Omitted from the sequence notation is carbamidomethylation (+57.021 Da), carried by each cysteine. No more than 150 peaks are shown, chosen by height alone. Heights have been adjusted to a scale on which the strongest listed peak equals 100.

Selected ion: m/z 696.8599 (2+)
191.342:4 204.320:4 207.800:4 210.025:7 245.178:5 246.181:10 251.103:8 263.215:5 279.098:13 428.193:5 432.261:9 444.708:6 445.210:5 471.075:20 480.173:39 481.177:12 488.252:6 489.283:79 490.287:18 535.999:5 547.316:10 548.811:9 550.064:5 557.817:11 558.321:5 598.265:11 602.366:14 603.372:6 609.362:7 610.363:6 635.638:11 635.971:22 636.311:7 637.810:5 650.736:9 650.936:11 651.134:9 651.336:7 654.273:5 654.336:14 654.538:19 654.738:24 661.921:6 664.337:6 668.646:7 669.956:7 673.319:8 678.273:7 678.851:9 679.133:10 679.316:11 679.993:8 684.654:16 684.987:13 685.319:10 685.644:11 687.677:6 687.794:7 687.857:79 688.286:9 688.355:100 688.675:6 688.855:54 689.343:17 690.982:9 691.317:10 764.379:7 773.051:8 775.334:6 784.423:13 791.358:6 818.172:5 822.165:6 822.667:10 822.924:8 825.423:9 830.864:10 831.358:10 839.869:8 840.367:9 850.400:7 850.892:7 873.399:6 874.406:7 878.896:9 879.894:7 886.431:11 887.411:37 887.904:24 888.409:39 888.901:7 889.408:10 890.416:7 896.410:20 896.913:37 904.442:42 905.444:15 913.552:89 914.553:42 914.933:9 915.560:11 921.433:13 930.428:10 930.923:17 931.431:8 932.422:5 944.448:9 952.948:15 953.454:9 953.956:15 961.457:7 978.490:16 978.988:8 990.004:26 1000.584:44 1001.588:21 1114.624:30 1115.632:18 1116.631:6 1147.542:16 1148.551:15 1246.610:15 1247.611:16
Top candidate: DYNSPTLIGWVK
Confidence: high, 99%
Modifications: none
Chemical formula: C65H97N15O19
Calculated mass: 1391.7085 Da
Mass error: -2.3 ppm
Backbone bonds with an ion: 9 of 11
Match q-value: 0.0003
Observed mass: 1391.705 Da
Annotation:
246.181 → y(2)
432.261 → y(3)
489.283 → y(4)
602.366 → y(5)
913.552 → y(8)
1000.584 → y(9)
1114.624 → y(10)
557.817 → y(10)++
279.098 → b(2)
480.173 → b(4)
678.273 → b(6)
791.358 → b(7)
904.442 → b(8)
961.457 → b(9)
1147.542 → b(10)
1246.610 → b(11)
548.811 → y(10)-H2O++
886.431 → b(8)-H2O
887.411 → b(8)-NH3
251.103 → a(2)
687.857 → parent-H2O++
688.355 → parent-NH3++
481.177 → b(4) isotope
490.287 → y(4) isotope
558.321 → y(10)++ isotope
603.372 → y(5) isotope
688.855 → parent-NH3++ isotope
888.409 → b(8)-NH3 isotope
889.408 → b(8)-NH3 2nd isotope
890.416 → b(8)-NH3 3rd isotope
905.444 → b(8) isotope
914.553 → y(8) isotope
915.560 → y(8) 2nd isotope
1001.588 → y(9) isotope
1115.632 → y(10) isotope
1116.631 → y(10) 2nd isotope
1148.551 → b(10) isotope
1247.611 → b(11) isotope

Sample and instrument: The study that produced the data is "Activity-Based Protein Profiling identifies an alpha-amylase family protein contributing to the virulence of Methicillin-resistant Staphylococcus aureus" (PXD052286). The sample material stems from Staphylococcus aureus. Live cells labelled with biotinylated probes (2 µM) or DMSO, lysed in RIPA, streptavidin enrichment, on-bead trypsin digestion, C18 cleanup; nanoLC C18 60 min gradient, Orbitrap Exploris 480 DDA Top20; Proteome Discoverer 2.5. The sample: strain: USA300 JE2; material: cells; medium: tryptic soy agar with 100 mM MgCl2; time: 24 h growth; extract: streptavidin enrichment of probe-labelled proteins. Cleavage enzyme: trypsin. Which fragmentation method? CID.